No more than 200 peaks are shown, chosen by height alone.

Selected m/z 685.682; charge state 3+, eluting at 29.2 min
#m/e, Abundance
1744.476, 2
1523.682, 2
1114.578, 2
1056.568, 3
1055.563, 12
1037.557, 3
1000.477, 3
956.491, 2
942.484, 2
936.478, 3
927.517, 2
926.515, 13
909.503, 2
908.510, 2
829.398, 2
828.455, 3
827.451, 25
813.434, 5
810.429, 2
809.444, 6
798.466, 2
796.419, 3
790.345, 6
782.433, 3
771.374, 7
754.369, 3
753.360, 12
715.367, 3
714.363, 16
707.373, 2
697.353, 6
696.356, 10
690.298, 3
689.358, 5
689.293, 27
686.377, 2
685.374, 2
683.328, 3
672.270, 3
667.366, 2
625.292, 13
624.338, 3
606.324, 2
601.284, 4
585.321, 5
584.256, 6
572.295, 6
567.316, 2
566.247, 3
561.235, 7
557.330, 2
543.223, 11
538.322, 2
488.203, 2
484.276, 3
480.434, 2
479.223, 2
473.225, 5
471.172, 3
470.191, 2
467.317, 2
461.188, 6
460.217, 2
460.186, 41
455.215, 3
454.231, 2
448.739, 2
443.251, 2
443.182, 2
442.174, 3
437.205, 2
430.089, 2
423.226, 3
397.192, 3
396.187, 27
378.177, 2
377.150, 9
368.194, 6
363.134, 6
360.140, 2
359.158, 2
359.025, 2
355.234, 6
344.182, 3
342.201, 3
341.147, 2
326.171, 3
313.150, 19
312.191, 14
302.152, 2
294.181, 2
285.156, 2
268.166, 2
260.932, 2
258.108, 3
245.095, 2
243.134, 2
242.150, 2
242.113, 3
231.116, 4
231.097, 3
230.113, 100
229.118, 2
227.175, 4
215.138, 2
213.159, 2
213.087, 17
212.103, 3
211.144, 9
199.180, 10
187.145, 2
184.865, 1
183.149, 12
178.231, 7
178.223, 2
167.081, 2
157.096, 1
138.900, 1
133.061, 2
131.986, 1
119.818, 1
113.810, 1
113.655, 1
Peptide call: LLQETELVEPLTPSGAM(ox)PN (confidence 99%)
Elemental formula: C89H147N21O32S
Monoisotopic mass: 2054.0242 Da
Explained intensity: 69%
From protein: Receptor tyrosine-protein kinase erbB-2 (ERBB2, P04626)
Position in protein: 690-708
Protein's organism: Homo sapiens
Identified fragments:
230.113: y2
460.186: internal-PSGAM(ox)
689.293: y7
827.451: b7
313.150: y3-CH4SO
213.087: y2-NH3
714.363: b6
312.191: internal-PLT
625.292: y7-CH4SO
926.515: b8
183.149: internal-PL-CO
1055.563: b9
199.180: a2
696.356: b6-H2O
211.144: internal-PL
377.150: y3
809.444: b7-H2O
355.234: b3
790.345: y8
363.134: internal-SGAM(ox)
461.188: internal-PSGAM(ox) 13C
473.225: internal-ETEL
585.321: b5
231.116: y2 13C
227.175: b2
242.113: internal-PSG
258.108: internal-QE
231.097: internal-ET
344.182: internal-TEL
342.201: internal-ELV
828.455: b7 13C
484.276: b4
715.367: b6 13C
326.171: internal-VEP
936.478: y10-CH4SO
212.103: y2-H2O
690.298: y7 13C
1037.557: b9-H2O
1056.568: b9 13C
672.270: y7-NH3
1000.477: y10
927.517: b8 13C
215.138: internal-LT
908.510: b8-H2O
243.134: internal-EL
133.061: y1
294.181: internal-PLT-H2O
443.251: internal-TELV
242.150: internal-LQ
557.330: a5
359.158: internal-QET
567.316: b5-H2O
810.429: b7-NH3
229.118: internal-VE
341.147: internal-QET-H2O
360.140: internal-ETE
245.095: internal-M(ox)P
213.159: internal-LV
187.145: internal-LT-CO

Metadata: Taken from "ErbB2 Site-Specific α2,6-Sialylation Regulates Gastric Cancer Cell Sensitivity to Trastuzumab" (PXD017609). Species of origin: Homo sapiens. The sample: material: ErbB2 immunoprecipitate, gel band. Protein digestion was performed with trypsin. Instrument: Orbitrap Fusion; fragmentation: HCD.